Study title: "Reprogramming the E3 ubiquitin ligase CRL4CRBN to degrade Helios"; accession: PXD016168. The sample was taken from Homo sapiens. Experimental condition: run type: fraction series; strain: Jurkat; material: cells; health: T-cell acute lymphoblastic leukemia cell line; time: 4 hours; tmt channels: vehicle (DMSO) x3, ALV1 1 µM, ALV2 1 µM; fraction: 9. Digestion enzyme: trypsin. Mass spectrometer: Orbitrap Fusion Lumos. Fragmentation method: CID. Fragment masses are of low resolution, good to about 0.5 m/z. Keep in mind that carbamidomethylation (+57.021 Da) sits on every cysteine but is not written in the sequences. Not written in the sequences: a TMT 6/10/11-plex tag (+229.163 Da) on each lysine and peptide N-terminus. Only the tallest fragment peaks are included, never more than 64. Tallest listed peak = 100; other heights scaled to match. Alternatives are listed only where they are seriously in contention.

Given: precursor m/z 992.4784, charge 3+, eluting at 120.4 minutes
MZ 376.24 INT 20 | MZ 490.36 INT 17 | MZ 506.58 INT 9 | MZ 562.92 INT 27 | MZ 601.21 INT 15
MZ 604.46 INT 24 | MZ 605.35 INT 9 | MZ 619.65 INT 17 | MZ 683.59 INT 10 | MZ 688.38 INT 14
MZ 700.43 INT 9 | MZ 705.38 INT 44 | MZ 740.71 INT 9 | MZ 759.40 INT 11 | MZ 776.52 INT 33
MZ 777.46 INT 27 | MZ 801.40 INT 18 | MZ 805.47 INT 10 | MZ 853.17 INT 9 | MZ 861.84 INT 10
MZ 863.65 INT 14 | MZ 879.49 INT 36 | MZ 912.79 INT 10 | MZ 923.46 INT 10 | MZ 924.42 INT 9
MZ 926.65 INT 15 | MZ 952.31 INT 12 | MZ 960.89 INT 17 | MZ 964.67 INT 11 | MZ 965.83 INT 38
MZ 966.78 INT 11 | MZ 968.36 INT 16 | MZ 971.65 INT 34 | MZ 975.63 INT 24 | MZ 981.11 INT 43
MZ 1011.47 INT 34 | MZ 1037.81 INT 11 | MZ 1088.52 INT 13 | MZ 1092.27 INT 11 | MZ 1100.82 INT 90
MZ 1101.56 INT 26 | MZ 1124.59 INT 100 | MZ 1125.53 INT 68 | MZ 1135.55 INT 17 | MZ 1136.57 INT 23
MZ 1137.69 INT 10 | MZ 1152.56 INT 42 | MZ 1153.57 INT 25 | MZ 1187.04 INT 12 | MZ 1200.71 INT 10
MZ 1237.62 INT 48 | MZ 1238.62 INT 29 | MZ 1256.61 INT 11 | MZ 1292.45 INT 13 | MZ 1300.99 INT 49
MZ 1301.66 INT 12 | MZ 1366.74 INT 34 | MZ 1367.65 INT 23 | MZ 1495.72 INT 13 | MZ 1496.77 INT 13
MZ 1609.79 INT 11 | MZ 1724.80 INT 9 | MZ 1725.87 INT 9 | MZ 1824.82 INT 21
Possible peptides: {"DDEPDPLILEENDVDNM(+15.99)ATNNK": "99%"}
PTMs: oxidation on M17 | Calculated mass: 2974.4119 Da | Precursor mass error: +0.5 ppm | Cleavages seen: 13 of 21 | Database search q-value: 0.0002 | From protein: DNA topoisomerase 2-binding protein 1 (TOPBP1, Q92547) | Position in protein: 1023-1044 | Organism: Homo sapiens | Order taken from the database: D1-D5, P6-L7, N12-D13, D15-N16
Labelled peaks: 376.24 (y1), 490.36 (y2), 562.92 (b8^2), 604.46 (y3), 605.35 (y3+i), 688.38 (y4-17), 705.38 (y4), 740.71 (y11^2), 759.40 (y5-17), 776.52 (y5), 801.40 (b5), 805.47 (y12^2 or b12^2), 912.79 (b14^2), 923.46 (y6), 926.65 (y14^2), 1011.47 (b7), 1088.52 (y17^2), 1100.82 (b17^2), 1124.59 (b8), 1125.53 (b8+i), 1135.55 (y8-17), 1152.56 (y8), 1153.57 (y8+i), 1187.04 (b19^2), 1237.62 (b9), 1238.62 (b9+i), 1300.99 (b21^2), 1366.74 (b10 or y10), 1495.72 (b11), 1496.77 (b11+i), 1609.79 (y12 or b12), 1724.80 (b13), 1725.87 (b13+i)